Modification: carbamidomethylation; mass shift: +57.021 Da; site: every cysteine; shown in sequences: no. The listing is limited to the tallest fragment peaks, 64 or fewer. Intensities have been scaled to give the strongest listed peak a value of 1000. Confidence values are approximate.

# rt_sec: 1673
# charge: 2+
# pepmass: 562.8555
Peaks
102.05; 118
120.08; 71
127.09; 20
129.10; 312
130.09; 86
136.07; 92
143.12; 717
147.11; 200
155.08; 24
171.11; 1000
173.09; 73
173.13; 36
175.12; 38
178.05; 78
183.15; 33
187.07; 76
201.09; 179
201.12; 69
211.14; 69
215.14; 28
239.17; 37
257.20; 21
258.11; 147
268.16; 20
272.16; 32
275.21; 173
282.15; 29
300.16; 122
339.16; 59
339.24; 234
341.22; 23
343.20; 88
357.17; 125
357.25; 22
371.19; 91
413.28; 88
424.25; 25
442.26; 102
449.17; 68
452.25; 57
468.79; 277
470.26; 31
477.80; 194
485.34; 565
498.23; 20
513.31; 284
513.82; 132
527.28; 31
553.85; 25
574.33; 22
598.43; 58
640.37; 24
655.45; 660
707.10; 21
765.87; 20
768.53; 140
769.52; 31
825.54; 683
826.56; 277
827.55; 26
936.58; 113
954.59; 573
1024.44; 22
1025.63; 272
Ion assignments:
147.11	y1+ +K
275.21	y2+ +K
485.34	y4+ +PI
598.43	y5+ +L
655.45	y6+ +G
768.53	y7+ +L
825.54	y8+ +G
413.28	y8++
954.59	y9+ +E
477.80	y9++
1025.63	y10+ +A
513.31	y10++
171.11	b2+ +VA
300.16	b3+ +E
357.17	b4+ +G
470.26	b5+ +L
527.28	b6+ +G
640.37	b7+ +L
129.10	y1-H2O+
130.09	y1-NH3+
257.20	y2-H2O+
936.58	y9-H2O+
468.79	y9-H2O++
282.15	b3-H2O+
339.16	b4-H2O+
452.25	b5-H2O+
143.12	a2+
272.16	a3+
442.26	a5+
553.85	parent-H2O++
173.09	int AE-CO
183.15	int LP-CO
187.07	int EG
201.09	int AE
211.14	int LP
258.11	int AEG
268.16	int GLP
339.24	int PIK
341.22	int GLGL
371.19	int AEGL
102.05	immonium E
Best candidate: VAEGLGLPIKK 0.99
Modifications: none
Molecular formula: C52H93N13O14
Calculated mass: 1123.6965 Da
Precursor error: -0.0 ppm
Intensity explained: 86%
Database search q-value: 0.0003
Source protein: Vegetative catalase (katA, P26901)
Protein's organism: Bacillus subtilis
Measured neutral mass: 1123.696 Da
Stretches of unproven order: P8-I9

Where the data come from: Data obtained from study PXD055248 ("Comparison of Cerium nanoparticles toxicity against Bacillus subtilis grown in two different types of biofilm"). Taxonomy: Bacillus subtilis. Sample details: strain: NCIB3610. Cleaved with trypsin. MS/MS acquired on Q Exactive.